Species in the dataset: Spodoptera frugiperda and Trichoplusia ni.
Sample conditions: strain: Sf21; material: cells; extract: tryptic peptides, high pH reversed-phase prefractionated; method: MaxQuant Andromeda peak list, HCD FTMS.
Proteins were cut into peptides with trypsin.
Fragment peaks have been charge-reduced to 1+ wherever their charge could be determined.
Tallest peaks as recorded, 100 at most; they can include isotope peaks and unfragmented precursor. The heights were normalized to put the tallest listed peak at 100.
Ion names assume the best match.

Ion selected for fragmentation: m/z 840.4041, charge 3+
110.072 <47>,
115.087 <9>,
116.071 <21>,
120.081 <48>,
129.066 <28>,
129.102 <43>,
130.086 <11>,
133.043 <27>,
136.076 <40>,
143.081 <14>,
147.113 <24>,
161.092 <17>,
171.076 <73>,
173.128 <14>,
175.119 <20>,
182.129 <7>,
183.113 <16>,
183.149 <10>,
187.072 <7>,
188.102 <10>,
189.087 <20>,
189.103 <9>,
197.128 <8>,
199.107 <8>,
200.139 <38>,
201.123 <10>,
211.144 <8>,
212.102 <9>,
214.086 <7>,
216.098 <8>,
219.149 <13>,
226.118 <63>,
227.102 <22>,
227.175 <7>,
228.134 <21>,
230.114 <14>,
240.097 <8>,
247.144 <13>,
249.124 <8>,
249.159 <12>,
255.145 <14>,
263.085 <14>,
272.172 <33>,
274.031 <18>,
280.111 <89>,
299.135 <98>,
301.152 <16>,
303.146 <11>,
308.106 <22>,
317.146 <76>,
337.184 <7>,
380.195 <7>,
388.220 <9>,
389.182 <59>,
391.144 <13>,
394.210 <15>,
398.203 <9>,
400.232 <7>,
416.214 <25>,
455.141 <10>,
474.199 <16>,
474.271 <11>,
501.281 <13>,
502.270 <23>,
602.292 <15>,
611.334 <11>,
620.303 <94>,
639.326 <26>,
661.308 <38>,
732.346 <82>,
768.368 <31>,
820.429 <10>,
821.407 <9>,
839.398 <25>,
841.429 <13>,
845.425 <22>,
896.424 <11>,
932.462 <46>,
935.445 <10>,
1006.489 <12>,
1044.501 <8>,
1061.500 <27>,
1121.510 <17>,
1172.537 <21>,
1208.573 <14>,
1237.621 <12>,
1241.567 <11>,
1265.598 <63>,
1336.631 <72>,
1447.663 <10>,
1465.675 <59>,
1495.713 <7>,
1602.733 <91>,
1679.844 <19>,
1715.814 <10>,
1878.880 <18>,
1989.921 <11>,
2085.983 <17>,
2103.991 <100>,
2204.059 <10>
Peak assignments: 175.119 y1, 272.172 y2, 400.232 y3, 501.281 y4, 661.308 y5, 732.346 y6, 845.425 y7, 932.462 y8, 1061.500 y9, 1208.573 y10, 1265.598 y11, 1336.631 y12, 1465.675 y13, 1602.733 y14, 1715.814 y15, 1878.880 y16, 2103.991 y18, 189.087 b2, 317.146 b3, 416.214 b4, 255.145 y2-NH3, 1447.663 y13-H2O, 1989.921 y17-NH3, 2085.983 y18-H2O, 171.076 b2-H2O, 299.135 b3-H2O, 398.203 b4-H2O, 161.092 a2, 388.220 a4, 129.066 int(AG), 173.128 int(SI-CO), 183.113 int(SI-H2O), 197.128 int(VP), 200.139 int(QV-CO), 201.123 int(SI), 212.102 int(TQ-H2O), 226.118 int(PQ), 228.134 int(QV), 230.114 int(TQ), 380.195 int(LHE), 389.182 int(PQY), 502.270 int(PQYL), 639.326 int(PQYLH), 768.368 int(PQYLHE), 110.072 imm H, 120.081 imm F, 133.043 imm C(cam), 136.076 imm Y
Peptide: STQVPQYLHEAGFESIAC[+57.0215]TQPR [very strong]
Mods: carbamidomethylation on C18
Molecular formula: C109H167N31O36S
Calculated mass: 2518.1911 Da
Mass error: -0.2 ppm
Explained intensity: 66%
Bond coverage: 19 of 21
Neutral mass: 2518.190 Da
Order not fixed by the main ion series: S1-T2, P5-Q6